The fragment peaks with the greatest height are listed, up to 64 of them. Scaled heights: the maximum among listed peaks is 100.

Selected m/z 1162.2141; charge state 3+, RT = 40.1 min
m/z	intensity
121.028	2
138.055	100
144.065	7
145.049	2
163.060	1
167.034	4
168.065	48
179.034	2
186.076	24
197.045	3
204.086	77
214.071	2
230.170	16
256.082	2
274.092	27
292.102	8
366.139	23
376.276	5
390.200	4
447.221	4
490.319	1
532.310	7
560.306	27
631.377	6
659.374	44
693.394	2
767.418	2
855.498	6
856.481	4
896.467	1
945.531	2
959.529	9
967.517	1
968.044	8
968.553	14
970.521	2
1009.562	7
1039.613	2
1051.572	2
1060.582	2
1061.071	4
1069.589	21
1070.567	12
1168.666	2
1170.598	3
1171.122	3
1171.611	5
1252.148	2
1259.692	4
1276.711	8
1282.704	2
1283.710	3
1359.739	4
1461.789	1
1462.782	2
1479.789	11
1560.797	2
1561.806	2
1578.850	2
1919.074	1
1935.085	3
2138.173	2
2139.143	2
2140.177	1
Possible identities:
1. [TMT6plex]-C[Carbamidomethyl]GLVPVLAENYN[Glycan:HexNAc3Hex4NeuAc1]K[TMT6plex] via the M+1 peak, probability 0.90
Modifications: a TMT 6/10/11-plex tag on the N-terminus, carbamidomethylation on C1, an N-glycan of composition HexNAc3Hex4NeuAc1 on N12 and a TMT 6/10/11-plex tag on K13
Share of listed intensity explained: 84%
Bonds covered: 10 of 12
Source protein: Serotransferrin (TF, P02787)
Protein's organism: Homo sapiens
Residues whose order the peaks leave open: P5-V6, L7-A8
Peak labels: 138.055 HexNAc fragment oxonium | 144.065 HexNAc fragment oxonium | 168.065 HexNAc-2H2O oxonium | 186.076 HexNAc-H2O oxonium | 204.086 HexNAc oxonium | 230.170 tag ion | 274.092 NeuAc-H2O oxonium | 292.102 NeuAc oxonium | 366.139 HexHexNAc oxonium | 376.276 y1 | 390.200 b1 | 447.221 b2 | 490.319 y2 | 532.310 a3 | 560.306 b3 | 631.377 a4 | 659.374 b4 | 767.418 y4 | 855.498 b6 | 896.467 y5 | 968.044 Y0++ | 968.553 Y0++ isotope | 1039.613 b8 | 1069.589 Y1++ | 1168.666 b9 | 1171.122 Y2++ | 1252.148 Y3++ | 1259.692 y9-NH3 | 1276.711 y9 | 1282.704 b10 | 1283.710 b10 isotope | 1935.085 Y0 | 2138.173 Y1

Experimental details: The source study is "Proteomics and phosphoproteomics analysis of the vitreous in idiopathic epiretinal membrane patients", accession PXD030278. The sample comes from Homo sapiens. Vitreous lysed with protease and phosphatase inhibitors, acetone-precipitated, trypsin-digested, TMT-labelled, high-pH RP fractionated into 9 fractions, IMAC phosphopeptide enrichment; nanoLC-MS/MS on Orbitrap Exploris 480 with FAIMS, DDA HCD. Conditions of this sample: material: vitreous humor. Protein cleavage by trypsin. Fragment spectra were generated by HCD and measured on Orbitrap Exploris 480.